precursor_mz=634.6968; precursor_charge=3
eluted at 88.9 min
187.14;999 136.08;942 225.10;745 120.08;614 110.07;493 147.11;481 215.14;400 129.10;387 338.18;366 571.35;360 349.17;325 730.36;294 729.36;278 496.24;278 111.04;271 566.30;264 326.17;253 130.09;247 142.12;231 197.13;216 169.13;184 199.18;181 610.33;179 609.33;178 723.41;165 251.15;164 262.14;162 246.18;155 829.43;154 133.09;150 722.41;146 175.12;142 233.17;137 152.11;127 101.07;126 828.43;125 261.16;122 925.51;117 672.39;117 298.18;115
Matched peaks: y1 +K (147.11) | y2 +V (246.18) | y5 +PVE (571.35) | y6 +T (672.39) | b2 +LT (215.14) | y1-H2O (129.10) | y1-NH3 (130.09) | b2-H2O (197.13) | a2 (187.14) | internal FL-CO (233.17) | internal LH (251.15) | internal FL (261.16) | internal TPV (298.18) | internal PVE (326.17) | H immonium (110.07) | F immonium (120.08) | Y immonium (136.08)
Best candidate: LTFLLHAALSYTPVEVK (good)
Modifications: none
Elemental formula: C91H144N20O24
Calculated monoisotopic mass: 1901.0662 Da
Error: +1.2 ppm
Explained intensity: 54%
Backbone bonds with an ion: 5 of 16
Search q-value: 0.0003
Neutral mass: 1901.069 Da
Residues the ladder does not order: L1-T2, F3-Y11, P13-E15
Likely interfering peptide: SHLLDYVM(+15.99)TTLLFSDK (3+, m/z 633.66): b2 (225.10) | y2 (262.14) | b3 (338.18) | y3 (349.17) | y4 (496.24) | b5 (566.30) | y5 (609.33) | y6 (722.41) | b6 (729.36) | b7 (828.43)

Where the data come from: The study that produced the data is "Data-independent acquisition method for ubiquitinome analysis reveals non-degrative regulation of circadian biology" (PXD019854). Species of origin: Homo sapiens. Conditions of this sample: strain: U2OS; material: cells; treatment: MG132 (proteasome inhibitor); dose: 10 µM; time: 4 h; medium: DMEM with 10% fetal bovine serum; extract: diGly (K-ε-GG) antibody enrichment; fraction: pool P2. Protein digestion was performed with trypsin. The fragmentation method was HCD, and the measurements were made on Q Exactive.